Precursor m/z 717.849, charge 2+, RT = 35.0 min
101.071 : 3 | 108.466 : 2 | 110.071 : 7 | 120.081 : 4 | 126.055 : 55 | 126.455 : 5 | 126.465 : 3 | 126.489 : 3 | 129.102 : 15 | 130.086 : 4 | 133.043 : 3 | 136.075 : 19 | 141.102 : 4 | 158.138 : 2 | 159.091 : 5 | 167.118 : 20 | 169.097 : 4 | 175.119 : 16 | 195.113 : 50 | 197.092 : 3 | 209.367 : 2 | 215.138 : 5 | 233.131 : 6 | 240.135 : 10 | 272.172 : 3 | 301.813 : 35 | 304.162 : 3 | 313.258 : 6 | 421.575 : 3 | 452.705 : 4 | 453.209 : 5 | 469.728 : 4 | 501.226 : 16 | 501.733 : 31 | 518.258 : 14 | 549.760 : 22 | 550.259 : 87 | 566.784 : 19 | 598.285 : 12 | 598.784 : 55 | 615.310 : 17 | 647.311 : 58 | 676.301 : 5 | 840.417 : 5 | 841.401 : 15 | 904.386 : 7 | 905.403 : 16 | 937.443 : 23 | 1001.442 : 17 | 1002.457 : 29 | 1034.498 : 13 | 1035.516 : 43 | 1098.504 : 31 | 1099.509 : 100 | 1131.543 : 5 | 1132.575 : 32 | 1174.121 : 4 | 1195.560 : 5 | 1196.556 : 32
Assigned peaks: 175.119 y1 +R; 272.172 y2 +P; 676.301 y5 +QEM[Oxidation]; 904.386 y7 +PM; 452.705 y7^2+; 1001.442 y8 +P; 501.226 y8^2+; 1098.504 y9 +P; 549.760 y9^2+; 1195.560 y10 +P; 598.285 y10^2+; 240.135 b3 +AAP; 101.071 imm(Q)
Candidate: AAPPPPPMQEM[Oxidation]PR, probability 80%; or AAPPPPPM[Oxidation]QEMPR, probability 10%
Protein: SH3 domain-containing protein (SMACR_07376, A0A8S8ZRZ9)
Protein positions: 832-844

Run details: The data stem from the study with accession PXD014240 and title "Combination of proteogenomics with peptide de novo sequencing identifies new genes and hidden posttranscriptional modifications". The sample originates from Sordaria macrospora. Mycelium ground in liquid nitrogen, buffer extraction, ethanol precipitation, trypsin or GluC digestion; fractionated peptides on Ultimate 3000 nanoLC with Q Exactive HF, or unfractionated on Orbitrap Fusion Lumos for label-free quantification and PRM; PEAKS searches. Conditions of this sample: strain: R19027 (wild type); genotype: wild type; genome: PRJNA391581; material: mycelium; time: 7 days; medium: BMM liquid medium; method: trypsin digestion, pH 8. The sample was digested using trypsin.